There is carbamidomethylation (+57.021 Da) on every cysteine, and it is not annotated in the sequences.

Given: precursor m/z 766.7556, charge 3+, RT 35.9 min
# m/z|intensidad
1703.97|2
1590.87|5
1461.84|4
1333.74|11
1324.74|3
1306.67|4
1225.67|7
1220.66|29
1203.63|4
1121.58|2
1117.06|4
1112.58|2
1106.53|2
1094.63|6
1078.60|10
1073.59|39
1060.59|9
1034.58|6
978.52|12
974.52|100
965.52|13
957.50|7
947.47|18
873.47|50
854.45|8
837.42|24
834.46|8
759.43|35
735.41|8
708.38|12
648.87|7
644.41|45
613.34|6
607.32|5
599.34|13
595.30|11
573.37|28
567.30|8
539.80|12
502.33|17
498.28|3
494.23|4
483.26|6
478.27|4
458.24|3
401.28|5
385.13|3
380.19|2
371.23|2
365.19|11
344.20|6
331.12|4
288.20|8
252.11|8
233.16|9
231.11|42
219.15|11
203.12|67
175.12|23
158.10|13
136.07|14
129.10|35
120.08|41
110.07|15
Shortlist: {"MVINHLEKLFVTNDAATILR": "very high, 99%"}
PTMs: none
Molecular formula: C103H172N28O29S
Calculated mass: 2297.2566 Da
Error: -5.0 ppm
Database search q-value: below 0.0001
Protein match: T-complex protein 1 subunit theta (CCT8, P50990)
Protein's organism: Homo sapiens
Order not shown by the fragments: M1-V2
Annotation: H immonium (110.07) | F immonium (120.08) | y1+ (175.12) | a2+ (203.12) | b2+ (231.11) | internal-NH (252.11) | y2+ (288.20) | internal-TND (331.12) | b3+ (344.20) | internal-INH (365.19) | internal-LEK (371.23) | internal-HLE (380.19) | y3+ (401.28) | b4+ (458.24) | internal-INHL (478.27) | b8++ (483.26) | internal-NHLE (494.23) | y4+ (502.33) | b9++ (539.80) | a5+ (567.30) | y5+ (573.37) | b5+ (595.30) | b10++ (613.34) | y6+ (644.41) | b6+ (708.38) | y7+ (759.43) | b7+ (837.42) | b15-H2O++ (854.45) | y8+ (873.47) | y9-NH3+ (957.50) | b8+ (965.52) | y9+ (974.52) | y18++ (1034.58) | b9-H2O+ (1060.59) | y10+ (1073.59) | b9+ (1078.60) | y11-NH3+ (1203.63) | y11+ (1220.66) | b10+ (1225.67) | b11+ (1324.74) | y12+ (1333.74) | y13+ (1461.84) | y14+ (1590.87) | y15+ (1703.97)

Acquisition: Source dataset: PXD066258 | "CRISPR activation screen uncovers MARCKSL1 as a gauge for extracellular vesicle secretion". The biological source of the sample is Homo sapiens. Enzyme used for proteolysis: trypsin. How were the ions fragmented? By HCD.